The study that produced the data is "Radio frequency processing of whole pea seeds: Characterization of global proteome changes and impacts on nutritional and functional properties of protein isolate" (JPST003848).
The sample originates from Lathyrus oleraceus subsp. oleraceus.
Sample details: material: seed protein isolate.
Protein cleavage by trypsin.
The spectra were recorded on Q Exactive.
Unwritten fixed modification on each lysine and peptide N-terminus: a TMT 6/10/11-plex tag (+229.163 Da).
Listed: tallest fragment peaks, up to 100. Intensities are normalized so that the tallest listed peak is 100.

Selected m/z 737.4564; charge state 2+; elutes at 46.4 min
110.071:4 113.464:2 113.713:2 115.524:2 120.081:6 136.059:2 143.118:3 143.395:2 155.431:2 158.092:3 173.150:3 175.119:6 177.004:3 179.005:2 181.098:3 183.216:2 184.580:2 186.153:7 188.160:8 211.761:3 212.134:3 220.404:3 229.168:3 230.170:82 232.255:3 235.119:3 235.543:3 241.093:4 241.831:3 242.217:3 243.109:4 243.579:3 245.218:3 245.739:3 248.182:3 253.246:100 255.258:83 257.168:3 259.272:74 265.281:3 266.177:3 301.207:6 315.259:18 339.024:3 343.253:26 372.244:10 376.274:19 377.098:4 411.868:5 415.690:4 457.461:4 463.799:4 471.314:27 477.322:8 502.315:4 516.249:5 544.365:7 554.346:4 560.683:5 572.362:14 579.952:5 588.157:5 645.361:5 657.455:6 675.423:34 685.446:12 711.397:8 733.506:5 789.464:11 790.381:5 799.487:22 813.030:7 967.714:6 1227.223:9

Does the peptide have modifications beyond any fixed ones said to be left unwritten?
Nope.

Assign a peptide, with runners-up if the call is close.
IQTLNPTTK
Posterior probability: 0.99

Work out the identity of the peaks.
376.274 y1, 477.322 y2, 675.423 y4, 789.464 y5, 343.253 b1, 471.314 b2, 572.362 b3, 685.446 b4, 799.487 b5, 554.346 b3-H2O, 315.259 a1, 544.365 a3, 230.170 cleaved tag

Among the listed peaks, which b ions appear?
b1, b2, b3, b4 and b5.

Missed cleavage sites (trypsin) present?
No, none.